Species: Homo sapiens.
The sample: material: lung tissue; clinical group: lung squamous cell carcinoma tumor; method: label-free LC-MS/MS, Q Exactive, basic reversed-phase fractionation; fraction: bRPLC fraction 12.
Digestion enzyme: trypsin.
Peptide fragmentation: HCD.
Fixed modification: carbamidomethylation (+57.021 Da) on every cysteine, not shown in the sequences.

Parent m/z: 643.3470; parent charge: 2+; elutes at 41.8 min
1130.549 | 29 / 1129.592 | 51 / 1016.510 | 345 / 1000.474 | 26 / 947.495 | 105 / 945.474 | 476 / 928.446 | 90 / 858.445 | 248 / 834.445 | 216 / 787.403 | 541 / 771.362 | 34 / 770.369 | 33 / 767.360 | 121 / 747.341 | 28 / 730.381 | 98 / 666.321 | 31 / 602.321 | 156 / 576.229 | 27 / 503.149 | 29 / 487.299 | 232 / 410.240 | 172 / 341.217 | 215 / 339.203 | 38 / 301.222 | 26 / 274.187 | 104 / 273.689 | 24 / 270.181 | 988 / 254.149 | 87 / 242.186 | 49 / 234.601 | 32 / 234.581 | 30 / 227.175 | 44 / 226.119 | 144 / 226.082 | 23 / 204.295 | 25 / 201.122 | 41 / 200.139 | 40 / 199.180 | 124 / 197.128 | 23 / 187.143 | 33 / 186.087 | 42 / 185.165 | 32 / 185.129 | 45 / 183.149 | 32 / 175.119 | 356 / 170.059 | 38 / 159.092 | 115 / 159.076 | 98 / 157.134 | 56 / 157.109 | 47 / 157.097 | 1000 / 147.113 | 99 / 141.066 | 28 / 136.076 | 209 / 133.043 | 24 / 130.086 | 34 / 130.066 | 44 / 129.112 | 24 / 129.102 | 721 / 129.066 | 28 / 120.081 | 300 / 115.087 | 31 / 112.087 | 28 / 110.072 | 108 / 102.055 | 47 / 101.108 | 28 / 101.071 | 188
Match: (+43.01)-LLASAGQDNVVR, probability 0.99
Explained intensity: 72%; Bonds covered: 10 of 11; Protein match: WD repeat-containing protein 44 (WDR44, Q5JSH3); Location: 525-536; Species: Homo sapiens; Residues whose order the peaks leave open: N9-V10
Peak labels: Q immonium (101.071) | R-NH3 immonium (112.087) | int AG (129.066) | a1 (129.102) | R immonium (129.112) | int AS-H2O (141.066) | b1 (157.097) | y1-H2O (157.109) | int LA-CO (157.134) | int AS (159.076) | y1 (175.119) | int LA (185.129) | int GQ (186.087) | a2 (242.186) | b2 (270.181) | y2 (274.187) | b3 (341.217) | b4-H2O (410.240) | y4 (487.299) | y5 (602.321) | y6 (730.381) | y7-NH3 (770.369) | y7 (787.403) | y8 (858.445) | y9-NH3 (928.446) | y9 (945.474) | y10 (1016.510) | y11 (1129.592)